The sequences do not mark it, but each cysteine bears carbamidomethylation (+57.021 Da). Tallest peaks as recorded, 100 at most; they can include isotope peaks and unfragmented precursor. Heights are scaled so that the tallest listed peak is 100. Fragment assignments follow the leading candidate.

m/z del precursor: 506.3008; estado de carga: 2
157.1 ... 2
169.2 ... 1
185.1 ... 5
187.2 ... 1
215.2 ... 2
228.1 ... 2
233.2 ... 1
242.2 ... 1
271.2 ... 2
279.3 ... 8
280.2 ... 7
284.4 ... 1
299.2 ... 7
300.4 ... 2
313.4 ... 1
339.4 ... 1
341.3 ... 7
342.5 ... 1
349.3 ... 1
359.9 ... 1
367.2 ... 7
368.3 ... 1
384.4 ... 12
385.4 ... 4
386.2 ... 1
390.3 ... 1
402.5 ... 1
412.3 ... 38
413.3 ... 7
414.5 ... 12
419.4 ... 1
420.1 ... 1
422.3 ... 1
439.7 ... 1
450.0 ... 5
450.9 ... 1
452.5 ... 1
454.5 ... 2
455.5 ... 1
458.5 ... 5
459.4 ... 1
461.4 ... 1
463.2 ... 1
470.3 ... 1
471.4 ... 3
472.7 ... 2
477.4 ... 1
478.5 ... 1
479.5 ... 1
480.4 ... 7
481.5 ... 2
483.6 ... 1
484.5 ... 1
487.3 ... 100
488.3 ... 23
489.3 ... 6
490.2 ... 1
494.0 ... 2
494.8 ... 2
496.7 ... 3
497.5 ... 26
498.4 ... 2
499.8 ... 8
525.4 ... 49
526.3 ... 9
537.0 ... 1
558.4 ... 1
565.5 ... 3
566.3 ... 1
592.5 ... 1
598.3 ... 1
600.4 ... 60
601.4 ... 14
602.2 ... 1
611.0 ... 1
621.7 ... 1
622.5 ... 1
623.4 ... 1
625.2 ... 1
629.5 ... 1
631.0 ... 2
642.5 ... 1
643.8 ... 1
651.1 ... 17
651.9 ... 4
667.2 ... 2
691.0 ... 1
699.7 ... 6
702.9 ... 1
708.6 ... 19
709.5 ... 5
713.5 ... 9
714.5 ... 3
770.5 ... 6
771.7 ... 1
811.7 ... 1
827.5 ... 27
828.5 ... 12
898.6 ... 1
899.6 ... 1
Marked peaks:
y5 487.3
y6 +L 600.4
y7 +L 713.5
y8 +G 770.5
y9 +G 827.5
y9^2+ 414.5
b2 +LA 185.1
b4 +GG 299.2
b5 +L 412.3
b6 +L 525.4
a5 384.4
p-H2O^2+ 497.5
b5 M+1 413.3
y5 M+1 488.3
b6 M+1 526.3
y6 M+1 601.4
y7 M+1 714.5
y9 M+1 828.5
Putative peptide: LAGGLLPTGGR (0.99)
Calculated mass: 1010.5873 Da
Precursor mass error: -0.2 ppm
Explained intensity: 68%
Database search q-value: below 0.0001
Neutral mass: 1010.587 Da

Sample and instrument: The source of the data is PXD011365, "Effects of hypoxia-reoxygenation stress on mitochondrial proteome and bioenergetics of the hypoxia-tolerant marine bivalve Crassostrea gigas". Sample origin: Magallana gigas. Sample conditions: material: gill mitochondria; extract: phosphoprotein-enriched mitochondrial proteins. Protease used: trypsin. The peptide ions were fragmented by CID. Fragment tolerance: 0.5 m/z.